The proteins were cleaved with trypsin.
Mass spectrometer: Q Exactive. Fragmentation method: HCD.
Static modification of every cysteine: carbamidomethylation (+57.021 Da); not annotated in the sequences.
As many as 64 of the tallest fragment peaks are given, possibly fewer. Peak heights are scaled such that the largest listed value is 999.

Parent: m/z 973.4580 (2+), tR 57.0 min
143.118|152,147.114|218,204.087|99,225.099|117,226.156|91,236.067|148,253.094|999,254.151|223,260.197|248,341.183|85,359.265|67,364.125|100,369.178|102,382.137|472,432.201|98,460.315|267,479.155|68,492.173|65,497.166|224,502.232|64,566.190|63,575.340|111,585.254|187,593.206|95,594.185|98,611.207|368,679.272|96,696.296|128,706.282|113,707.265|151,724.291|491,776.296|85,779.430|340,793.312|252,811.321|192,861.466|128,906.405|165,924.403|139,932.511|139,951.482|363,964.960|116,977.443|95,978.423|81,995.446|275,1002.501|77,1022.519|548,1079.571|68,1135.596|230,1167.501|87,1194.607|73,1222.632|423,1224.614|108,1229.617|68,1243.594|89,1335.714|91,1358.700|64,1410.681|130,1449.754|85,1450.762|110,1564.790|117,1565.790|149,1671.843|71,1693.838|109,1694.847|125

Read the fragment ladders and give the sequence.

The neutral mass is 1944.901 Da for the 2+ precursor at m/z 973.4580.

y series, reading in from the C-terminus, initial value water plus a proton (19.018):
y1 147.114: +128.096 = K
y2 260.197: +113.083 = L/I
y3 359.265: +99.068 = V
y4 460.315: +101.050 = T
y5 575.340: +115.025 = D
y7 779.430: +204.090 = a mass that would fit F + G
y9 951.482: +172.052 = a mass that would fit D + G
y10 1022.519: +71.037 = A
y11 1135.596: +113.077 = L/I
y12 1222.632: +87.036 = S
y13 1335.714: +113.082 = L/I
y14 1449.754: +114.040 = N
y15 1564.790: +115.036 = D
y16 1693.838: +129.048 = E
What remains between the final y ion and the whole peptide (MH+)? 252.07 = a mass that would fit D + H

b ions read from the N-terminal end; the starting point is a proton (1.007):
b2 253.094: +252.087 = a mass that would fit D + H
b3 382.137: +129.043 = E
b4 497.166: +115.029 = D
b5 611.207: +114.041 = N
b6 724.291: +113.084 = L/I
b7 811.321: +87.030 = S
b8 924.403: +113.082 = L/I
b9 995.446: +71.043 = A
b11 1167.501: +172.055 = a mass that would fit D + G

Putting the steps together: [252.087 Da]EDNLSLA[172.055 Da][204.090 Da]DTVLK. This is not a full sequence. L is written for L/I.

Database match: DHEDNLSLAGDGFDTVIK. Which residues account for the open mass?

252.087: DH, 252.086 by calculation
172.055: GD, 172.048 by calculation
204.090: GF, 204.090 by calculation
The whole peptide comes to 1944.907 Da, against 1944.901 measured.

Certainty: 0.99
Peaks accounted for:
147.11 y1
260.20 y2
359.27 y3
460.32 y4
575.34 y5
779.43 y7
951.48 y9
1022.52 y10
1135.60 y11
1222.63 y12
1335.71 y13
1449.75 y14
1564.79 y15
1693.84 y16
253.09 b2
382.14 b3
497.17 b4
611.21 b5
724.29 b6
811.32 b7
924.40 b8
995.45 b9
1167.50 b11
364.13 b3-H2O
479.16 b4-H2O
594.19 b5-NH3
706.28 b6-H2O
707.27 b6-NH3
793.31 b7-H2O
906.41 b8-H2O
977.44 b9-H2O
978.42 b9-NH3
225.10 a2
696.30 a6
964.96 prec-NH3^2
1450.76 y14+i
1565.79 y15+i
1694.85 y16+i